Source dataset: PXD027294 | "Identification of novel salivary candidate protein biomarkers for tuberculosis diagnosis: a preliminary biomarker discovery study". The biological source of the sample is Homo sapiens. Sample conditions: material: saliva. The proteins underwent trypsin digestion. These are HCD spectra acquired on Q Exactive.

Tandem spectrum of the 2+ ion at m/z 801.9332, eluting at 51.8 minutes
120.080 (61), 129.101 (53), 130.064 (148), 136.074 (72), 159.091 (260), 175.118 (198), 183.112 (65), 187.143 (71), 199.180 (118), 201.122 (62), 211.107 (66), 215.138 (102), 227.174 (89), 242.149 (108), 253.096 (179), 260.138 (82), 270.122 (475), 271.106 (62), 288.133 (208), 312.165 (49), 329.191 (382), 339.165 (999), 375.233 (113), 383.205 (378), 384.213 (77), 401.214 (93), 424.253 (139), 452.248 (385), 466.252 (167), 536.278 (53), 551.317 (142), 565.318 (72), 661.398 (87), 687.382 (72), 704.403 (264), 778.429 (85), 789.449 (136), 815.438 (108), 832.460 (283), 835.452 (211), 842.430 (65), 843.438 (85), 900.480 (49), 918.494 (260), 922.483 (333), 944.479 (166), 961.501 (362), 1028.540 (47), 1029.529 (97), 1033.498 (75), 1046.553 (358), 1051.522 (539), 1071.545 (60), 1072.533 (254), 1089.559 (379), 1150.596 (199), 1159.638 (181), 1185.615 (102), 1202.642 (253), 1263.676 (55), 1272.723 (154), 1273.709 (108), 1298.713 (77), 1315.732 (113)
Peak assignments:
175.118 y1
375.233 y3
704.403 y6
832.460 y7
961.501 y8
1089.559 y9
1202.642 y10
1315.732 y11
288.133 b2
401.214 b3
687.382 y6-NH3
815.438 y7-NH3
944.479 y8-NH3
1071.545 y9-H2O
1072.533 y9-NH3
536.278 y9-H2O++
1185.615 y10-NH3
270.122 b2-H2O
383.205 b3-H2O
260.138 a2
159.091 Imm-W
Putative peptide: WTLLQEQGTK(carb)TVR
Match confidence: 0.85
Other contenders: another sequence or form (0.15)
Theoretical neutral mass: 1601.8526 Da
Precursor error: -0.4 ppm
Explained intensity: 38%
Observed mass: 1601.852 Da
Order not shown by the fragments: W1-T2, G8-K10, T11-V12